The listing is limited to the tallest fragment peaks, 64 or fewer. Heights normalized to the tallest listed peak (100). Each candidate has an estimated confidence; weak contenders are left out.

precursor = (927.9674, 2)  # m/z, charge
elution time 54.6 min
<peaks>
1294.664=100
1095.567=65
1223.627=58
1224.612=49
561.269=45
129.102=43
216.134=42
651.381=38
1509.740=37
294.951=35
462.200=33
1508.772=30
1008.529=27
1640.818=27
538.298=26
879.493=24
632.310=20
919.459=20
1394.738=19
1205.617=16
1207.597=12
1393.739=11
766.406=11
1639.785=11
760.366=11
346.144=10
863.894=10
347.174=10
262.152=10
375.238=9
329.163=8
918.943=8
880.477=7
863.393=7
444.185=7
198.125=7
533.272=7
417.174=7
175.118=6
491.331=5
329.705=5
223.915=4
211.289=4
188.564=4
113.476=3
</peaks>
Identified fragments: y11 at 1294.664, y9 at 1095.567, y10 at 1223.627, b5 at 561.269, b2 at 216.134, y5 at 651.381, b4 at 462.200, y13 at 1508.772, y8 at 1008.529, y4 at 538.298, y7 at 879.493, b6 at 632.310, precursor-NH3 2+ at 919.459, y12 M+1 at 1394.738, y10-H2O at 1205.617, y12 at 1393.739, y6 at 766.406, y14 at 1639.785, b7 at 760.366, internal MDV at 346.144, b3 at 347.174, y2 at 262.152, y3 at 375.238, b3-H2O at 329.163, b4-H2O at 444.185, b2-H2O at 198.125, a5 at 533.272, y1 at 175.118
Best match: SKMDVAQSELDIYLSR, very strong, 99%
Theoretical neutral mass: 1853.9193 Da
Explained intensity: 72%
Backbone bonds with an ion: 14 of 15
Protein's organism: Homo sapiens
Precursor neutral mass: 1853.920 Da

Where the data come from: The analysed material came from Homo sapiens. Digestion of the proteins employed trypsin. Peptides were fragmented with HCD.